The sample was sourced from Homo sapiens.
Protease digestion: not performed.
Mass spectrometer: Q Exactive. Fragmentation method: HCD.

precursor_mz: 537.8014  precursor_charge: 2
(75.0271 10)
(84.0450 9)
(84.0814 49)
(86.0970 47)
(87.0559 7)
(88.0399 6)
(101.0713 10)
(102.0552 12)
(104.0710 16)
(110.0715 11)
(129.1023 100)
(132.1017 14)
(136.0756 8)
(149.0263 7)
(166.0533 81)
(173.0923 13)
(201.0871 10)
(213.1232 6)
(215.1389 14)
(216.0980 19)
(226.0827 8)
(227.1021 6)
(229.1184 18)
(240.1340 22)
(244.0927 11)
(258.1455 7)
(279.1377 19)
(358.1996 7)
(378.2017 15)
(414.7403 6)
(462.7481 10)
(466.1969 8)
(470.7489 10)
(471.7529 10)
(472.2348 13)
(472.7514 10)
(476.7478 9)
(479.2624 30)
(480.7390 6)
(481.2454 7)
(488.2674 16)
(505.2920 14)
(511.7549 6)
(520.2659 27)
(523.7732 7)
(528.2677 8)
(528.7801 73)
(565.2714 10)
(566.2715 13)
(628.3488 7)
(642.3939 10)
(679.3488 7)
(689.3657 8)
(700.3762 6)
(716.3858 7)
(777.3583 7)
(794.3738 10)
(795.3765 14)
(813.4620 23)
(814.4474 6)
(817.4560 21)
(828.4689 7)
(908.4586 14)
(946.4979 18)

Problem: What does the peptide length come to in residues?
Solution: Number of residues: 9.

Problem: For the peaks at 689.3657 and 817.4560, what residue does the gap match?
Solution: Measured gap 128.0903 versus residue mass 128.0950: a match to lysine (K).

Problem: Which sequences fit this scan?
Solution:
  KEKAGKWEV - 99%

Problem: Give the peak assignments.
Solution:
* 84.0814 = immonium K-NH3
* 479.2624 = b8++
* 240.1340 = b2-H2O
* 817.4560 = y7
* 946.4979 = y8
* 229.1184 = y2-H2O
* 102.0552 = immonium E
* 642.3939 = b6
* 470.7489 = b8-NH3++
* 84.0450 = immonium E-H2O
* 689.3657 = y6
* 828.4689 = b7
* 258.1455 = b2
* 414.7403 = b7++

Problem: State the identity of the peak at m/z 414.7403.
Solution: The ion b7++ gives the peak at m/z 414.7403; it corresponds to the first 7 residues (KEKAGKW), charge 2+.

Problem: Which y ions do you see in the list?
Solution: y6, y7 and y8.

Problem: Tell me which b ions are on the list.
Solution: b2, b6, b7 and b8.

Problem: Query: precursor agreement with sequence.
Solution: Taking 537.8007 as the calculated m/z, the error equals +1.2 ppm.